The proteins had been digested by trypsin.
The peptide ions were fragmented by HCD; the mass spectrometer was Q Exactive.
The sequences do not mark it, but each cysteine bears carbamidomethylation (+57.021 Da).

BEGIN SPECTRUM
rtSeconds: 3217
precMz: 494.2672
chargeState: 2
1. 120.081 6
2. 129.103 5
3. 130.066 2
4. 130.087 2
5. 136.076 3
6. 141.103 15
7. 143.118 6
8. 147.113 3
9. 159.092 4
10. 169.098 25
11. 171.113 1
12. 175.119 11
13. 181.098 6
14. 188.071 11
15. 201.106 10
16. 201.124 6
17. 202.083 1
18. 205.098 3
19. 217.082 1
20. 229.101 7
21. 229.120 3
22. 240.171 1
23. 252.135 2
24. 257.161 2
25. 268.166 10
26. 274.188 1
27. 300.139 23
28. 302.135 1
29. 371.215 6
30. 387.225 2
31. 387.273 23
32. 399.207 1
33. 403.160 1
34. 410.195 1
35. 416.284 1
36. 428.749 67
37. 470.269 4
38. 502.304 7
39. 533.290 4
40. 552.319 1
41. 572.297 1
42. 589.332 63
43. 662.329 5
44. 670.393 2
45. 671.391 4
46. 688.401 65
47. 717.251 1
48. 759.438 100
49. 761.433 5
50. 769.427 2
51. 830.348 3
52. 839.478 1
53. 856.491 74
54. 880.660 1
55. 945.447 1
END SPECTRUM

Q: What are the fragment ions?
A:
m/z 141.103: internal PA-CO
m/z 143.118: internal AV-CO
m/z 169.098: internal PA
m/z 171.113: internal AV
m/z 175.119: y1
m/z 201.106: a2
m/z 201.124: internal DL-CO
m/z 229.101: b2
m/z 229.120: internal DL
m/z 257.161: y2-NH3
m/z 268.166: internal PAV
m/z 274.188: y2
m/z 300.139: b3
m/z 302.135: internal VSD
m/z 371.215: y7-H2O²⁺
m/z 387.273: y3
m/z 399.207: b4
m/z 428.749: y8²⁺
m/z 502.304: y4
m/z 589.332: y5
m/z 670.393: y6-H2O
m/z 688.401: y6
m/z 759.438: y7
m/z 856.491: y8

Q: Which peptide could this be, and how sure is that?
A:
- MPAVSDLVR: 0.99

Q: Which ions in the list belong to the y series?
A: y1, y2, y3, y4, y5, y6, y7 and y8.

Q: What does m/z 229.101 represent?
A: m/z 229.101, ion b2, the first 2 residues (MP), charge 1+.

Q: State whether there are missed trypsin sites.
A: Missed cleavages: none.